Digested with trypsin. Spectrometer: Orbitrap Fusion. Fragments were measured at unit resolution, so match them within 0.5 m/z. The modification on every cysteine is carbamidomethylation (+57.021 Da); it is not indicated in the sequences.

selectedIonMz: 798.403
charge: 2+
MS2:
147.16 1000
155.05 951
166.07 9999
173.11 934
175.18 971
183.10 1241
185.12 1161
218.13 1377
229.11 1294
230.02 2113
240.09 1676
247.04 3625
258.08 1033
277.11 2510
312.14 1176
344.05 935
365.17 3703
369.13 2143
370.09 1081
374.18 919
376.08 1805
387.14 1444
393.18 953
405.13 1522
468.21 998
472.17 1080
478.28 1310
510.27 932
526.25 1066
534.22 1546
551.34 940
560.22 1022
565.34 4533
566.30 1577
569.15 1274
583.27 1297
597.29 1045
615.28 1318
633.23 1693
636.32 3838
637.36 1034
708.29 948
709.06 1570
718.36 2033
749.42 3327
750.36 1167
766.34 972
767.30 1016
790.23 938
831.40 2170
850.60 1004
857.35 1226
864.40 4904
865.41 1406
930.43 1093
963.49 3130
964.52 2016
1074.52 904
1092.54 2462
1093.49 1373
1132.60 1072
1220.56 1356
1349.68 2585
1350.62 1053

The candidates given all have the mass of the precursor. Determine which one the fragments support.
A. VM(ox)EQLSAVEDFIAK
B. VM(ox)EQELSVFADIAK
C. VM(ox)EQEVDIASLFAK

Candidate C.

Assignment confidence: 99%
Ions assigned:
* 147.16 = y1
* 218.13 = y2
* 365.17 = y3
* 478.28 = y4
* 565.34 = y5
* 636.32 = y6
* 749.42 = y7
* 864.40 = y8
* 963.49 = y9
* 1092.54 = y10
* 1220.56 = y11
* 1349.68 = y12
* 247.04 = b2
* 376.08 = b3
* 633.23 = b5
* 1074.52 = y10-H2O
* 229.11 = b2-H2O
* 615.28 = b5-H2O
* 566.30 = y5 13C
* 637.36 = y6 13C
* 750.36 = y7 13C
* 865.41 = y8 13C
* 964.52 = y9 13C
* 1093.49 = y10 13C
* 1350.62 = y12 13C